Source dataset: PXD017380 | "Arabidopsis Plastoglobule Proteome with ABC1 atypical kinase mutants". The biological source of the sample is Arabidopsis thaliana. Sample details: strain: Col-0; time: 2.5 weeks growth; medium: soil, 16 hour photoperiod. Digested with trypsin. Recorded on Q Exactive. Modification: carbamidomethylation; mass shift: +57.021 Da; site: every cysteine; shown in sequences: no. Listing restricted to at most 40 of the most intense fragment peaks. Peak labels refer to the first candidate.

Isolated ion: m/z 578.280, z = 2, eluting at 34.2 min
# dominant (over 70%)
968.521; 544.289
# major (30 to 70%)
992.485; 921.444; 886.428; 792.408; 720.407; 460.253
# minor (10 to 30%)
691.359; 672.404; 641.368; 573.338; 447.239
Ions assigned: y5 at 544.289 | y8 at 921.444 | y9 at 992.485 | y7 at 792.408 | y6 at 691.359 | y4 at 447.239
Suggested sequence: YAETFPWGGK
Est. probability: 99%
Molecular formula: C56H74N12O15
Calculated mass: 1154.5397 Da
Share of listed intensity explained: 51%
Backbone bonds with an ion: 6 of 9
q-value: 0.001
Order not fixed by the main ion series: W7-K10